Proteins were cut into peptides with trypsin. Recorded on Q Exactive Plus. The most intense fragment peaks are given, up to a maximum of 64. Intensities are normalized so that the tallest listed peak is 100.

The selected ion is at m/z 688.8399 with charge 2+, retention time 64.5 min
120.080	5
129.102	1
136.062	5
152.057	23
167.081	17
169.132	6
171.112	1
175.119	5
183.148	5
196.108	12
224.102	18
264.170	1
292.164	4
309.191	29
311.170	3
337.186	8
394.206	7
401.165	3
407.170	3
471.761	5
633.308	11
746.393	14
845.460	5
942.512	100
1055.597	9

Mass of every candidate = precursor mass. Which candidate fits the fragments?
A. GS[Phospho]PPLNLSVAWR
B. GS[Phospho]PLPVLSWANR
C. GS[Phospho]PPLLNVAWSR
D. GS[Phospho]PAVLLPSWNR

B
The counts of b and y ions that match are 3 for A, 7 for B, 3 for C and 2 for D.

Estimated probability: 99%
Fragment annotation:
ion	m/z
y1	175.119
b3-H3PO4	224.102
b4-H3PO4	337.186
y8++	471.761
y5	633.308
y6	746.393
y7	845.460
y8	942.512
y9	1055.597